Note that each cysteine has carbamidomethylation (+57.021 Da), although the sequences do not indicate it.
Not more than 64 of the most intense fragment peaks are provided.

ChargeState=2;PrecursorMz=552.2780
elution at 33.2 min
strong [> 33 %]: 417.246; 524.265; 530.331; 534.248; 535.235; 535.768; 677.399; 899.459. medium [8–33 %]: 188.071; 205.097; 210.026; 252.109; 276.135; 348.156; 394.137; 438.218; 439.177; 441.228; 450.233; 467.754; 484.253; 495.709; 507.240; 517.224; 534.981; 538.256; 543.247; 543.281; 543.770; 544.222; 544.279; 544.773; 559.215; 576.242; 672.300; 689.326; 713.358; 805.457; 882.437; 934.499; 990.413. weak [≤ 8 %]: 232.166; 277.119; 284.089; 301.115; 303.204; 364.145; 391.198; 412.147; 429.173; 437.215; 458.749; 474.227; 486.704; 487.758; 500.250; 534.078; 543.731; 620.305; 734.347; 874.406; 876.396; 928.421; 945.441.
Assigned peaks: 205.097 (y1), 391.198 (y3), 620.305 (y6), 734.347 (y7), 484.253 (b4), 713.358 (b7), 899.459 (b9), 882.437 (b9-NH3), 543.770 (precursor-NH3++)
Match: QQLNAGTSVW, probability 55%
Precursor neutral mass: 1102.541 Da

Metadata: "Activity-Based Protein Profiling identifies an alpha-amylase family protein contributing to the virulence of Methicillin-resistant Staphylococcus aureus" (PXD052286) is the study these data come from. Species: Staphylococcus aureus. Digestion enzyme: trypsin. Run on LTQ Orbitrap, fragmented with CID.